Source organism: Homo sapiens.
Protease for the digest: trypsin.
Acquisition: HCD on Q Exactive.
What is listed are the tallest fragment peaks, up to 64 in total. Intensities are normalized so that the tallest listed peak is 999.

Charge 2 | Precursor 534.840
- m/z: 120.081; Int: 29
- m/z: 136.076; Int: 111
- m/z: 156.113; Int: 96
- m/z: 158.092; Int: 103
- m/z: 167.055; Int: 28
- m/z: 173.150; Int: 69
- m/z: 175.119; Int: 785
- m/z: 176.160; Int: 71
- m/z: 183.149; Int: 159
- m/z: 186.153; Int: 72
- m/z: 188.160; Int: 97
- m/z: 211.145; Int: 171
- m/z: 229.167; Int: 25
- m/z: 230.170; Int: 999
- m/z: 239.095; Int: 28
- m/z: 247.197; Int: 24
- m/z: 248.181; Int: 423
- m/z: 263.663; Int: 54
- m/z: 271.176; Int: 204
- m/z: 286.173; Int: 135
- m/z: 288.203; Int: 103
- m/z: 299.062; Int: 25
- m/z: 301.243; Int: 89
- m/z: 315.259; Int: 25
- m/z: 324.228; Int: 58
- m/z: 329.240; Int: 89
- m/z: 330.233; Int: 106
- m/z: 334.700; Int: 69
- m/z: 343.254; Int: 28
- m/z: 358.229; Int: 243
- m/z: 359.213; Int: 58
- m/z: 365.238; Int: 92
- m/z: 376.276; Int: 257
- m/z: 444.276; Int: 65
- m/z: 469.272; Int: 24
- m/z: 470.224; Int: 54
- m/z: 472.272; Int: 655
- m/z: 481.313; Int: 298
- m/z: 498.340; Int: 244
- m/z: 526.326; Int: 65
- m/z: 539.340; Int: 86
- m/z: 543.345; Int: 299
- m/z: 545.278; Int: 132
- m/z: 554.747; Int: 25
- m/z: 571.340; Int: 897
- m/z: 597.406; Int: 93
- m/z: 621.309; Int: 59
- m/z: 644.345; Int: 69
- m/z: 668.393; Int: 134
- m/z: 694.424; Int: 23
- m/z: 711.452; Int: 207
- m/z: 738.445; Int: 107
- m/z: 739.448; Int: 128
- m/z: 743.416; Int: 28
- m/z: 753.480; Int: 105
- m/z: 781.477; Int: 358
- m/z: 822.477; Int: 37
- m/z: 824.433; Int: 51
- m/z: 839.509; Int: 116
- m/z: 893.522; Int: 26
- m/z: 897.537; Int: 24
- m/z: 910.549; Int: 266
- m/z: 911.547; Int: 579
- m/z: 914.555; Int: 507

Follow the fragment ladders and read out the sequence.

From precursor m/z 534.840 and charge 2+, the neutral mass comes to 1067.665 Da.

y series, reading in from the C-terminus, initial value water plus a proton (19.018):
y1 175.119: +156.101 = R
y2 288.203: +113.084 = L/I
y4 498.340: +210.137 = a mass that would fit L/I + P
y5 597.406: +99.066 = V
y6 711.452: +114.046 = N
Intact peptide (MH+) less the final y ion: 357.22 = Q with the terminal +229.16

The b ladder begins at 1.007 (a proton) and is read from the N-terminus:
b1 358.229: +357.222 = Q with the terminal +229.16
b2 472.272: +114.043 = N
b3 571.340: +99.068 = V
b4 668.393: +97.053 = P
b5 781.477: +113.084 = L/I
Going from the last b ion to the whole peptide (MH+ minus water): 269.19 = a mass that would fit L/I + R

The assignment is [TMT6plex]-QNVPIIR, and calculation gives its mass as 1067.665 Da. The mass differences alone cannot distinguish L from I.

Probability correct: 0.99
Peak labels: cleaved tag at 230.170, b3 at 571.340, y1 at 175.119, b2 at 472.272, b5 at 781.477, a3 at 543.345, y4-NH3 at 481.313, y4 at 498.340, b1 at 358.229, y6 at 711.452, y2-NH3 at 271.176, int PI at 211.145, int PI-CO at 183.149, b4 at 668.393, a1 at 330.233, a5 at 753.480, y1-NH3 at 158.092, y2 at 288.203, y5 at 597.406, p-NH3 2+ at 526.326, a2 at 444.276, int PII at 324.228, y6-NH3 at 694.424